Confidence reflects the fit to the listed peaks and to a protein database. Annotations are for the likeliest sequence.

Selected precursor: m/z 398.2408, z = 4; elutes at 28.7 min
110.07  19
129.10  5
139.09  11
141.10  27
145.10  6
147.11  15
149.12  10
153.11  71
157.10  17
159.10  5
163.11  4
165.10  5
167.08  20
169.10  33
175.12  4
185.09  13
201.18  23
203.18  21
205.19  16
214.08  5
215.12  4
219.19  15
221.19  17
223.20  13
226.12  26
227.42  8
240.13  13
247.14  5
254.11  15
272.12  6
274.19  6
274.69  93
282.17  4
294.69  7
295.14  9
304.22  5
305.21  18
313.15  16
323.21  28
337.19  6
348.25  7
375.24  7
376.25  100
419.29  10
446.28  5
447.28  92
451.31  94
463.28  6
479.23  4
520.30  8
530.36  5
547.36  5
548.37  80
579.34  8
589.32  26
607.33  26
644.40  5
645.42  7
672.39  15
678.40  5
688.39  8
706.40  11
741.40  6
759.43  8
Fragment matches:
451.31  y1 +K[+304.2054]
548.37  y2 +P
274.69  y2++
376.25  b1 +[+304.2054]-A
447.28  b2 +A
672.39  b4 +PQ
759.43  b5 +S
348.25  a1
419.29  a2
644.40  a4
157.10  int(SP-CO)
167.08  int(SP-H2O)
169.10  int(AP)
185.09  int(SP)
226.12  int(PQ)
313.15  int(PQS)
305.21  tag ion
Leading candidate: [+304.2054]-AAPQSPSVPK[+304.2054], 99%
Modifications: an iTRAQ 8-plex tag on the N-terminus and an iTRAQ 8-plex tag on K10 | Elemental formula: C57[13C]14H120N18[15N]2O20 | Matched intensity: 54% | Neutral mass: 1588.934 Da | Residues whose order the peaks leave open: P3-Q4, P6-V8

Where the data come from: Organism: Capra hircus. Experimental condition: strain: Anhui white goat; material: ovary; itraq mix: prepubertal and pubertal ovaries. Protein cleavage by trypsin. Analysis was carried out on Q Exactive HF.